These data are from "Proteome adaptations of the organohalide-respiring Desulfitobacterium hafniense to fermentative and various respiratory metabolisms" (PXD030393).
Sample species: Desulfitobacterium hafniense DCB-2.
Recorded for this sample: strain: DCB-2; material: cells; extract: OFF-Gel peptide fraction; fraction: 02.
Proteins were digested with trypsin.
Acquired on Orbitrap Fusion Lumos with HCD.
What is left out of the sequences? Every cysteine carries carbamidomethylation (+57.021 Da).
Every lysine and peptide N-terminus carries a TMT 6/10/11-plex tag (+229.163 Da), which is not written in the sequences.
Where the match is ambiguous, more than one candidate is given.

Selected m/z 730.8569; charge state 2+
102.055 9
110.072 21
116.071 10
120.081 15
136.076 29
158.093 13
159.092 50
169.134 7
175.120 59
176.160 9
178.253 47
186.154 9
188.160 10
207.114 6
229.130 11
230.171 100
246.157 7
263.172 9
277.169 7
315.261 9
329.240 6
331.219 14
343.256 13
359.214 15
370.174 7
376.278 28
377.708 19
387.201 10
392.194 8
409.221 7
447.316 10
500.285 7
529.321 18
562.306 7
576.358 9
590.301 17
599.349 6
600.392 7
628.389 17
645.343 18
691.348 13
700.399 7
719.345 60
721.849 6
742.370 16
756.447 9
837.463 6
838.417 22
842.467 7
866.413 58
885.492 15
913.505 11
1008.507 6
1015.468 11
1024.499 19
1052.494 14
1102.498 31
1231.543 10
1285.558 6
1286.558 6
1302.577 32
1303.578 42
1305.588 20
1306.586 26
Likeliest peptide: ESGSEFWYAR
Est. probability: 99%
Modifications: only the fixed ones
Calculated monoisotopic mass: 1459.6935 Da
Bond coverage: 8 of 9
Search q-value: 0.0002
Protein match: DNA-damage-inducible protein D (Dhaf_4089, B8FT82)
Position in protein: 20-29
Protein's organism: Desulfitobacterium hafniense
Peak identities:
230.171 intact tag
719.345 b(5)
175.120 y(1)
866.413 b(6)
159.092 W immonium
1102.498 y(9)
136.076 Y immonium
838.417 a(6)
1024.499 a(7)
590.301 b(4)
742.370 y(5)
120.081 F immonium
359.214 b(1)
1052.494 b(7)
331.219 a(1)
691.348 a(5)
158.093 y(1)-NH3
1015.468 y(8)
229.130 y(2)-NH3
102.055 E immonium
392.194 y(3)-NH3
246.157 y(2)
409.221 y(3)
562.306 a(4)
721.849 precursor-H2O++